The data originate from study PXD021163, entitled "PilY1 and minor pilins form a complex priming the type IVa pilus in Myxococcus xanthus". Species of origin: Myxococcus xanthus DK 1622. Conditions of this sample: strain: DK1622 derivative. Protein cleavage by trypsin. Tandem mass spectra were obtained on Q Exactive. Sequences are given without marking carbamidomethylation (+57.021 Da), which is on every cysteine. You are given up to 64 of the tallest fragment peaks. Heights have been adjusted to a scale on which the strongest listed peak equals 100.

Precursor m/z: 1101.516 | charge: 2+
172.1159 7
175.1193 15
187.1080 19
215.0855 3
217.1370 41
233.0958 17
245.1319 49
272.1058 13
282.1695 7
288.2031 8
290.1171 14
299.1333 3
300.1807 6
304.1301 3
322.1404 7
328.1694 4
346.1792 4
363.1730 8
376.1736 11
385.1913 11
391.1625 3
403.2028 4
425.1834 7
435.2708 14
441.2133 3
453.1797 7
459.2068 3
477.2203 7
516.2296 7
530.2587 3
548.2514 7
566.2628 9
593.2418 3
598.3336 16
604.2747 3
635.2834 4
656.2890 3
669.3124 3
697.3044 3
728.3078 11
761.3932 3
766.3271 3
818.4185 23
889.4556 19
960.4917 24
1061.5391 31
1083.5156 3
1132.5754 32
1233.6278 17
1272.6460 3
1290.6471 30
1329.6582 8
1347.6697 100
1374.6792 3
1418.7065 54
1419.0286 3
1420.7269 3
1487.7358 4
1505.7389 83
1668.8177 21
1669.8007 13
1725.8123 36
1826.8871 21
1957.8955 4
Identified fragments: y1+ = 175.1193; y2+ = 288.2031; y3+ = 435.2708; y4+ = 598.3336; y5+ = 761.3932; y6+ = 818.4185; y7+ = 889.4556; y8+ = 960.4917; y9+ = 1061.5391; y10+ = 1132.5754; y11+ = 1233.6278; y12+ = 1290.6471; y13+ = 1347.6697; y14+ = 1418.7065; y15+ = 1505.7389; y17+ = 1725.8123; y19+ = 1957.8955; b2+ = 245.1319; b3+ = 376.1736; b4+ = 477.2203; b6+ = 697.3044; y12-H2O+ = 1272.6460; y13-H2O+ = 1329.6582; y15-H2O+ = 1487.7358; b4-H2O+ = 459.2068; b5-H2O+ = 516.2296; b7-H2O+ = 766.3271; a2+ = 217.1370; a6+ = 669.3124; int MT-H2O = 215.0855; int MT = 233.0958; int MTG-H2O = 272.1058; int MTG = 290.1171; int TGY-H2O = 304.1301; int TGY = 322.1404; int LMT-H2O = 328.1694; int LMT = 346.1792; int LMTG = 403.2028; int MTGY = 453.1797
Sequences that fit:
1. MLMTGYSAGGTATAAGYYFLR [90%]
Modifications: none
Elemental formula: C99H148N24O29S2
Theoretical neutral mass: 2201.0285 Da
Matched intensity: 80%
Cleavages seen: 18 of 20
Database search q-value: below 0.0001
Observed mass: 2201.017 Da
Order not fixed by the main ion series: M1-L2, G5-Y6